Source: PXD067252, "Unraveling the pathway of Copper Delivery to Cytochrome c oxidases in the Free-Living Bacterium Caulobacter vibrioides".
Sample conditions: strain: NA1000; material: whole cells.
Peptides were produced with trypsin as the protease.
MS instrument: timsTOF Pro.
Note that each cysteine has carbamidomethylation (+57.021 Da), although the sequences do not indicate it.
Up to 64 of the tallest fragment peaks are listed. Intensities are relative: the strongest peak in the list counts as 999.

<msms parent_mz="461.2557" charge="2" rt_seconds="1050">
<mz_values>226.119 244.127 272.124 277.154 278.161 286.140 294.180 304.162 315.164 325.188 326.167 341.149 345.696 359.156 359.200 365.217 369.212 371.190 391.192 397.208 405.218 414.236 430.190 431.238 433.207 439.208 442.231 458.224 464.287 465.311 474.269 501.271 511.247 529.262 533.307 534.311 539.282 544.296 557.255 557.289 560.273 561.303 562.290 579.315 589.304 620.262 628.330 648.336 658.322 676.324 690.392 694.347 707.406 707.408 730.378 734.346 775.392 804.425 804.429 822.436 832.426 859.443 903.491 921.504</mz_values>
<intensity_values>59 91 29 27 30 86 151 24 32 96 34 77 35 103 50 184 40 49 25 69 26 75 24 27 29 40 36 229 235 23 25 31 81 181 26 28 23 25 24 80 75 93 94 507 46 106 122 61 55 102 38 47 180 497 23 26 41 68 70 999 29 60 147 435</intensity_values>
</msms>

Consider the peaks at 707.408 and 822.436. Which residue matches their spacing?
The spacing comes out at 115.028. That corresponds to aspartate (D), residue mass 115.027.

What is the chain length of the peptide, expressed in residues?
The peptide has 8 residues.

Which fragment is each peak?
| m/z | ion |
|---|---|
| 294.180 | y2 +FK |
| 365.217 | y3 +A |
| 464.287 | y4 +V |
| 579.315 | y5 +D |
| 707.408 | y6 +K |
| 822.436 | y7 +D |
| 458.224 | b4 |
| 557.289 | b5 +V |
| 628.330 | b6 +A |
| 775.392 | b7 +F |
| 277.154 | y2-NH3 |
| 561.303 | y5-H2O |
| 562.290 | y5-NH3 |
| 345.696 | y6-NH3^2 |
| 804.425 | y7-H2O |
| 325.188 | b3-H2O |
| 326.167 | b3-NH3 |
| 539.282 | b5-H2O |
| 921.504 | p |
| 244.127 | internal-DK |
| 286.140 | internal-DVA |
| 359.156 | internal-DKD |
| 414.236 | internal-KDVA |
| 433.207 | internal-DVAF |

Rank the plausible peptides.
VDKDVAFK
Estimated probability: 99%

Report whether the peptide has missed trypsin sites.
The chain stayed uncut after K3, which makes 1.

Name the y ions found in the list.
y2, y3, y4, y5, y6 and y7.

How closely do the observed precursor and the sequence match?
theoretical_mz=461.2556; error=+0.1 ppm.